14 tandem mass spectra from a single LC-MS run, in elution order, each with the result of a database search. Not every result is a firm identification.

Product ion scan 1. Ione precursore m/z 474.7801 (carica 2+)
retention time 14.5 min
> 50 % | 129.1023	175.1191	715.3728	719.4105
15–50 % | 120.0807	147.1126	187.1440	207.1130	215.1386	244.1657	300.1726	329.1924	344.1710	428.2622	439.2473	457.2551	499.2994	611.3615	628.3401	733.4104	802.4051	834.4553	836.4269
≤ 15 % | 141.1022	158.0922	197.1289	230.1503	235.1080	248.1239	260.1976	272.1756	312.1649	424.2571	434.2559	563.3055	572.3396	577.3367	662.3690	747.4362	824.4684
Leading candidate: TKFNITPK (99%)
Formula: C44H73N11O12
Calculated mass: 947.5440 Da
Backbone bonds with an ion: 5 of 7
Protein's organism: Cellulophaga lytica
Residues whose order the peaks leave open: N4-T6
Matched peaks: imm F = 120.0807, y1-H2O = 129.1023, y1 = 147.1126, b2 = 230.1503, y2 = 244.1657, y7^2 = 424.2571, y5 = 572.3396, y6 = 719.4105

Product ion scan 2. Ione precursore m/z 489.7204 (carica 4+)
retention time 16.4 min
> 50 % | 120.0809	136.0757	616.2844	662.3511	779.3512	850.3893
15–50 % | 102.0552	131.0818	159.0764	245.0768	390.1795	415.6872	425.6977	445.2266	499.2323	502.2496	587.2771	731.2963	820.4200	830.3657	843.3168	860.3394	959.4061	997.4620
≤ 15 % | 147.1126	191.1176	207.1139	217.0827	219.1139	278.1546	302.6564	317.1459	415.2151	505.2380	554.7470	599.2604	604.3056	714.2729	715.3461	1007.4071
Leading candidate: VSREDQDEFAYNSHMK (99%)
Formula: C82H122N24O30S
Calculated mass: 1954.8479 Da
Backbone bonds with an ion: 11 of 15
Protein's organism: Cellulophaga lytica
Residues whose order the peaks leave open: V1-D5
Matched peaks: imm E = 102.0552, imm F = 120.0809, imm Y = 136.0757, y1 = 147.1126, int. FA-CO = 191.1176, int. ED-CO = 217.0827, int. FA = 219.1139, int. ED = 245.0768, y2 = 278.1546, y6^2 = 390.1795, y3 = 415.2151, b7^2 = 415.6872, y7^2 = 425.6977, y8^2 = 499.2323, y4 = 502.2496, y9-H2O^2 = 554.7470, b5 = 587.2771, y5-NH3 = 599.2604, y5 = 616.2844, b6 = 715.3461, y6 = 779.3512, b7 = 830.3657, y7 = 850.3893, b8 = 959.4061, y8 = 997.4620

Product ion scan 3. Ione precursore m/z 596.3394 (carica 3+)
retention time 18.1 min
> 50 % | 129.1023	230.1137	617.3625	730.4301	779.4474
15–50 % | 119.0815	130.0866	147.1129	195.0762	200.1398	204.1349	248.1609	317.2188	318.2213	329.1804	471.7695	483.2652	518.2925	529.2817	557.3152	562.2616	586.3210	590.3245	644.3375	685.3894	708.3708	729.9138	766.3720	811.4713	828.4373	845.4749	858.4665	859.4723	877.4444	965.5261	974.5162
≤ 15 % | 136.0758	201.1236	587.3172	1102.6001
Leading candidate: TQVKEVKEDIVNGVTK (99%)
Formula: C77H135N21O27
Calculated mass: 1785.9836 Da
Backbone bonds with an ion: 11 of 15
Protein's organism: Cellulophaga lytica
Residues whose order the peaks leave open: T1-Q2, K4-E5, N12-V14
Matched peaks: y1-H2O = 129.1023, y1-NH3 = 130.0866, y1 = 147.1129, int. VT = 201.1236, b2 = 230.1137, y2 = 248.1609, b3 = 329.1804, b8^2 = 471.7695, y5 = 518.2925, b9^2 = 529.2817, b5 = 586.3210, y6 = 617.3625, b6 = 685.3894, y13^2 = 729.9138, y14^2 = 779.4474, y8 = 845.4749, y9 = 974.5162

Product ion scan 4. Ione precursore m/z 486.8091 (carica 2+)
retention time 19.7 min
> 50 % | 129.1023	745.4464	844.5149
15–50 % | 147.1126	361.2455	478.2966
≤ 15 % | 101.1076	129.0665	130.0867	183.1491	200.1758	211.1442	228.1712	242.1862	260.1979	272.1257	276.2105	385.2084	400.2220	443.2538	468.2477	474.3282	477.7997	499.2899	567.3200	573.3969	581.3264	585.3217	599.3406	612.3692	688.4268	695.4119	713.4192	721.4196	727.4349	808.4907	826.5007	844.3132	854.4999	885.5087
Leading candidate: KVEDLKLK (65%); KVEDLLKK (10%)
The peaks leave doubt about the order of one residue pair.
Matched peaks for the first candidate: a1 = 101.1076, y1-H2O = 129.1023, y1-NH3 = 130.0867, y1 = 147.1126, a2 = 200.1758, b2-NH3 = 211.1442, b2 = 228.1712, y2-H2O = 242.1862, y2 = 260.1979, precursor-H2O^2 = 477.7997, precursor-NH3^2 = 478.2966, b5-H2O = 567.3200, b5 = 585.3217, b6-H2O = 695.4119, b6 = 713.4192, y6-H2O = 727.4349, y6 = 745.4464, b7-H2O = 808.4907, b7 = 826.5007, y7 = 844.5149

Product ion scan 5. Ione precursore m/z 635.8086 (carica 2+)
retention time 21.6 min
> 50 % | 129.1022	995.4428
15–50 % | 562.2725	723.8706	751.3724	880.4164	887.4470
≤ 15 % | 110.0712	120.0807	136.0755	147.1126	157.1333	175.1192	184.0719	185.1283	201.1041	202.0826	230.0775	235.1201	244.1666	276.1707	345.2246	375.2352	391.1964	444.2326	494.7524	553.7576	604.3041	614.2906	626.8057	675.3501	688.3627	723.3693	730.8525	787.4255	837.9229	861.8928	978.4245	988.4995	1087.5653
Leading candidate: FKDEFNDSLR (99%)
Formula: C56H83N15O19
Calculated mass: 1269.5990 Da
Backbone bonds with an ion: 7 of 9
Protein's organism: Cellulophaga lytica
Residues whose order the peaks leave open: N6-D7, S8-L9
Matched peaks: imm F = 120.0807, y1 = 175.1192, int. ND-CO = 202.0826, int. ND = 230.0775, b2 = 276.1707, y3 = 375.2352, b3 = 391.1964, y9-NH3^2 = 553.7576, y9^2 = 562.2725, y5 = 604.3041, precursor-H2O^2 = 626.8057, y6 = 751.3724, y7 = 880.4164, y8-NH3 = 978.4245, y8 = 995.4428

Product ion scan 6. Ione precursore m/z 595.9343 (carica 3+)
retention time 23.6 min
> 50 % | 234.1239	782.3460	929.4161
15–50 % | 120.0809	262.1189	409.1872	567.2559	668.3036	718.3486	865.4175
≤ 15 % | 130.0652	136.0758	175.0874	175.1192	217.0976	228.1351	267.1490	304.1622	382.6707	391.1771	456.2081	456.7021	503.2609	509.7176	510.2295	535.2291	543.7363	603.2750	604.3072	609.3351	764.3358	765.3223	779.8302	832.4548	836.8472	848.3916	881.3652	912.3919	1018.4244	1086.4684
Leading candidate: INYDYVHYDSPDER (90%)
Formula: C79H108N20O28
Calculated mass: 1784.7642 Da
Backbone bonds with an ion: 7 of 13
Protein's organism: Cellulophaga lytica
Residues whose order the peaks leave open: Y3-V6, Y8-D9, S10-D12
Matched peaks: imm Y = 136.0758, y1 = 175.1192, b2 = 228.1351, y2 = 304.1622, y8^2 = 509.7176, y5 = 603.2750, y12^2 = 779.8302, y13^2 = 836.8472, y7 = 881.3652, y8 = 1018.4244

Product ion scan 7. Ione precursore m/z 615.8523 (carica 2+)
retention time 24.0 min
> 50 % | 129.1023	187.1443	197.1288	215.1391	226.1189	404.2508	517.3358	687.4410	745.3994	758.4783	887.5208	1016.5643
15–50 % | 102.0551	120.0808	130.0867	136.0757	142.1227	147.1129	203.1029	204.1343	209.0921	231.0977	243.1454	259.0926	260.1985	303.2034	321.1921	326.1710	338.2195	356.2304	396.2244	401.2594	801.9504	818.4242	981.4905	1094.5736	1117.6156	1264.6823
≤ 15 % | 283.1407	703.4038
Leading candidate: LTEEAAVITVGK (99%)
Formula: C54H95N13O19
Calculated mass: 1229.6867 Da
Backbone bonds with an ion: 10 of 11
Protein's organism: Cellulophaga lytica
Residues whose order the peaks leave open: A6-V7
Matched peaks: imm E = 102.0551, y1-H2O = 129.1023, y1-NH3 = 130.0867, y1 = 147.1129, a2 = 187.1443, b2-H2O = 197.1288, int. TE-CO = 203.1029, y2 = 204.1343, b2 = 215.1391, int. TE = 231.0977, int. EE = 259.0926, y3 = 303.2034, b3-H2O = 326.1710, y4 = 404.2508, y5 = 517.3358, y7 = 687.4410, y8 = 758.4783, y9 = 887.5208, y10 = 1016.5643, y11 = 1117.6156
Likely interfering peptide: NKLPQGIIYDKADELK (3+), giving b2 = 243.1454, y2 = 260.1985, b3 = 356.2304, y6 = 703.4038, y7 = 818.4242, y8 = 981.4905, y9 = 1094.5736, y11 = 1264.6823

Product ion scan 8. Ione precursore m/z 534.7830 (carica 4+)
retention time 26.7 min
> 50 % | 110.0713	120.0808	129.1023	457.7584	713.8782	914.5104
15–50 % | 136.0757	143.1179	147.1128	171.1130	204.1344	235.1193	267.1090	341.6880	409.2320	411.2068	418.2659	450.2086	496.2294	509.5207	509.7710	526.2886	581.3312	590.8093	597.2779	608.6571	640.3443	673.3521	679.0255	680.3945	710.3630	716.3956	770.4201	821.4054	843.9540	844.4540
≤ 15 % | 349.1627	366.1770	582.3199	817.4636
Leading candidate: TPNHFLFVEHPHVYTLGK (99%)
Formula: C102H146N26O25
Calculated mass: 2135.0952 Da
Backbone bonds with an ion: 15 of 17
Protein's organism: Cellulophaga lytica
Residues whose order the peaks leave open: P2-N3, T15-L16
Matched peaks: imm H = 110.0713, imm F = 120.0808, y1-H2O = 129.1023, imm Y = 136.0757, y1 = 147.1128, a2 = 171.1130, y2 = 204.1344, int. HP = 235.1193, int. EH = 267.1090, int. PNH = 349.1627, int. VEH = 366.1770, y7^2 = 409.2320, y4 = 418.2659, b4 = 450.2086, y8^2 = 457.7584, int. PNHF = 496.2294, y17^4 = 509.5207, y17^4 iso1 = 509.7710, y9^2 = 526.2886, y5 = 581.3312, y10^2 = 590.8093, b5 = 597.2779, y15^3 = 608.6571, y11^2 = 640.3443, y17^3 = 679.0255, y6 = 680.3945, b6 = 710.3630, y12^2 = 713.8782, y13^2 = 770.4201, y7 = 817.4636, y14^2 = 843.9540, y14^2 iso1 = 844.4540, y8 = 914.5104

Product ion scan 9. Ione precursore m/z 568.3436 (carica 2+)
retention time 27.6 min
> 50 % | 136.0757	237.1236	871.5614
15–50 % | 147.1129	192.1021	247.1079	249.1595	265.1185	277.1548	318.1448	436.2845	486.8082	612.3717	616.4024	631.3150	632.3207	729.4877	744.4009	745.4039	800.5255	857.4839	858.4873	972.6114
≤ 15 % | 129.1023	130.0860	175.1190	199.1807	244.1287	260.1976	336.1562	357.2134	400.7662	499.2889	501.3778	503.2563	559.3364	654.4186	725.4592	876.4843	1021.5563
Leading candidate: YTAALDKLLK (99%)
Formula: C53H90N12O15
Calculated mass: 1134.6649 Da
Backbone bonds with an ion: 8 of 9
Protein's organism: Cellulophaga lytica
Residues whose order the peaks leave open: K7-L8
Matched peaks: y1-H2O = 129.1023, y1-NH3 = 130.0860, imm Y = 136.0757, y1 = 147.1129, a2 = 237.1236, int. DK = 244.1287, b2-H2O = 247.1079, y2 = 260.1976, b2 = 265.1185, b3-H2O = 318.1448, b3 = 336.1562, int. LDK = 357.2134, y7^2 = 400.7662, y8^2 = 436.2845, y9^2 = 486.8082, y4 = 501.3778, precursor-H2O^2 = 559.3364, y5 = 616.4024, y6 = 729.4877, y7 = 800.5255, y8 = 871.5614, b8 = 876.4843, y9 = 972.6114
Likely interfering peptide: LYIIQNVDR (2+), giving y1 = 175.1190, b2 = 277.1548, y4 = 503.2563, y5 = 631.3150, y6 = 744.4009, y7 = 857.4839

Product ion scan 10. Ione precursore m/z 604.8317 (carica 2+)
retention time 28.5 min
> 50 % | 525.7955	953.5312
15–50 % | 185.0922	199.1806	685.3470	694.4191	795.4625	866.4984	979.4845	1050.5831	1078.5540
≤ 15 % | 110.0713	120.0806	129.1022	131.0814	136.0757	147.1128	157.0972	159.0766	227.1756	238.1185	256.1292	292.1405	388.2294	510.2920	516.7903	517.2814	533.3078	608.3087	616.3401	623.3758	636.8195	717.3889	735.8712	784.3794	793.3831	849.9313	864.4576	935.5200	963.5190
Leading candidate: ASPSATALSYIK (99%)
Formula: C54H89N13O18
Calculated mass: 1207.6449 Da
Backbone bonds with an ion: 8 of 11
Protein's organism: Cellulophaga lytica
Residues whose order the peaks leave open: A1-S2, S9-I11
Matched peaks: y1-H2O = 129.1022, a2 = 131.0814, imm Y = 136.0757, y1 = 147.1128, int. SP-CO = 157.0972, b2 = 159.0766, int. SP = 185.0922, b3-H2O = 238.1185, b3 = 256.1292, y4 = 510.2920, y10-H2O^2 = 516.7903, y10-NH3^2 = 517.2814, y10^2 = 525.7955, y5 = 623.3758, y6 = 694.4191, y7 = 795.4625, y8 = 866.4984, y9-H2O = 935.5200, y9 = 953.5312, y10 = 1050.5831

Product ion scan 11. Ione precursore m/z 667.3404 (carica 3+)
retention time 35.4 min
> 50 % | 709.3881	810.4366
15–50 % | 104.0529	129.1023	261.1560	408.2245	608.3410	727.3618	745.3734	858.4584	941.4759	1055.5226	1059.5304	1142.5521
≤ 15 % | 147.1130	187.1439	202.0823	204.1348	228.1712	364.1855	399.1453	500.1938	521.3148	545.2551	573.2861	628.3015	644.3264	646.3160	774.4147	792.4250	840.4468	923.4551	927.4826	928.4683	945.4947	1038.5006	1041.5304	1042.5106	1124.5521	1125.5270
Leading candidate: VKDETATLSNMTTSLFGGK (99%)
Formula: C85H142N22O31S
Calculated mass: 1998.9932 Da
Backbone bonds with an ion: 14 of 18
Protein's organism: Cellulophaga lytica
Residues whose order the peaks leave open: V1-K2, D3-T5, S14-L15
Matched peaks: imm M = 104.0529, y1-H2O = 129.1023, y1 = 147.1130, int. SN = 202.0823, y2 = 204.1348, b2 = 228.1712, y3 = 261.1560, b7-H2O^2 = 364.1855, y4 = 408.2245, b5 = 573.2861, y6 = 608.3410, b6 = 644.3264, b12^2 = 646.3160, y7 = 709.3881, b7-H2O = 727.3618, b7 = 745.3734, y8-H2O = 792.4250, y8 = 810.4366, b8-H2O = 840.4468, b8 = 858.4584, b9-H2O = 927.4826, b9-NH3 = 928.4683, y9 = 941.4759, b9 = 945.4947, y10-NH3 = 1038.5006, b10-H2O = 1041.5304, b10-NH3 = 1042.5106, y10 = 1055.5226, b10 = 1059.5304, y11-H2O = 1124.5521, y11-NH3 = 1125.5270, y11 = 1142.5521

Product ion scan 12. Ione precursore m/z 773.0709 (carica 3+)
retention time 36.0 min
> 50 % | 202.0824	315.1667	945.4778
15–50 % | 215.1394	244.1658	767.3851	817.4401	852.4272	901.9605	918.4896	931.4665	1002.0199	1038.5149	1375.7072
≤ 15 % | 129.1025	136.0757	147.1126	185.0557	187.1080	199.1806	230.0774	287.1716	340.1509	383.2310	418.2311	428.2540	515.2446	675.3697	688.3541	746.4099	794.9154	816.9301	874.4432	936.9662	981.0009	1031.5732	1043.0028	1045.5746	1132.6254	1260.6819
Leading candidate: SNLISVDNVDQTLTAAKEAAEK (99%)
Formula: C97H165N27O38
Calculated mass: 2316.1809 Da
Backbone bonds with an ion: 16 of 21
Protein's organism: Cellulophaga lytica
Residues whose order the peaks leave open: S1-N2, N8-V9, K17-E18, A19-E21
Matched peaks: y1-H2O = 129.1025, y1 = 147.1126, b2-NH3 = 185.0557, int. SV = 187.1080, b2 = 202.0824, int. TL = 215.1394, int. DN = 230.0774, a3 = 287.1716, b3 = 315.1667, y4 = 418.2311, b4 = 428.2540, y6 = 675.3697, y13^2 = 688.3541, y7 = 746.4099, y15^2 = 794.9154, y8 = 817.4401, y16^2 = 852.4272, y17^2 = 901.9605, y9 = 918.4896, y18-NH3^2 = 936.9662, y18^2 = 945.4778, y19^2 = 1002.0199, y10 = 1031.5732, y11 = 1132.6254, y12 = 1260.6819, y13 = 1375.7072

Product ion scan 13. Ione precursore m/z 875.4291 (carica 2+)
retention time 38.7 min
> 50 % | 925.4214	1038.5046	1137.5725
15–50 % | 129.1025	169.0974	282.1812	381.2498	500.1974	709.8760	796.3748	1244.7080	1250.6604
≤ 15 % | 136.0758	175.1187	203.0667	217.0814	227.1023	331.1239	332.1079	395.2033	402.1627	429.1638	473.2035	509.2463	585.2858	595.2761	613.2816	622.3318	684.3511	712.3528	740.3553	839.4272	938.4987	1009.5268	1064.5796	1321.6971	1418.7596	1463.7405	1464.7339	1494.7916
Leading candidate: SDEPALVIEC[+71.0371]LNGYR (90%)
Protein's organism: Cellulophaga lytica
Matched peaks: imm Y = 136.0758, int. PA = 169.0974, y1 = 175.1187, b2 = 203.0667, int. EP = 227.1023, int. PAL = 282.1812, b3 = 332.1079, int. PALV = 381.2498, y3 = 395.2033, b4 = 429.1638, b5 = 500.1974, y4 = 509.2463, a6 = 585.2858, b6-H2O = 595.2761, b6 = 613.2816, y5 = 622.3318, y12^2 = 709.8760, b7 = 712.3528, y6 = 796.3748, y7 = 925.4214, y8 = 1038.5046, y9 = 1137.5725, y10 = 1250.6604, y11 = 1321.6971, y12 = 1418.7596

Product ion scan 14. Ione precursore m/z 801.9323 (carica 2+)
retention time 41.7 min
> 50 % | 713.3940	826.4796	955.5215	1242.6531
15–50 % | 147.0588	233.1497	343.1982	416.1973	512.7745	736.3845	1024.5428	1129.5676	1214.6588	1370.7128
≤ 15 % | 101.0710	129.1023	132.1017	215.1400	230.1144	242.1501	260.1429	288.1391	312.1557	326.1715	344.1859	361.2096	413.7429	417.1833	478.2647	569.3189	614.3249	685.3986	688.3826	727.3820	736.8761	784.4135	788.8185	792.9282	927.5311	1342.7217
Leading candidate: RIETNVLEC[+71.0371]LQTL (90%)
Protein's organism: Cellulophaga lytica
Matched peaks: imm Q = 101.0710, y1 = 132.1017, y2-H2O = 215.1400, int. QT = 230.1144, y2 = 233.1497, int. LQ = 242.1501, int. C[+71.0371]L-CO = 260.1429, int. C[+71.0371]L = 288.1391, y3-H2O = 343.1982, y3-NH3 = 344.1859, y3 = 361.2096, b7^2 = 413.7429, int. C[+71.0371]LQ = 416.1973, int. LEC[+71.0371] = 417.1833, b8^2 = 478.2647, b5 = 614.3249, a6 = 685.3986, b6 = 713.3940, b12-H2O^2 = 727.3820, b12^2 = 736.3845, precursor-H2O^2 = 792.9282, b7 = 826.4796, a8 = 927.5311, b8 = 955.5215, b9 = 1129.5676, a10 = 1214.6588, b10 = 1242.6531, a11 = 1342.7217, b11 = 1370.7128

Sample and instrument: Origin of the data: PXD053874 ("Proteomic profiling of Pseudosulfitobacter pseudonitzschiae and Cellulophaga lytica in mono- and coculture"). The study's record names Cellulophaga lytica and Pseudosulfitobacter pseudonitzschiae. Sample conditions: material: cells from agar colonies; medium: RMAR agar (1.2% agar). The protease here was trypsin. Acquisition: HCD on Orbitrap Exploris 480.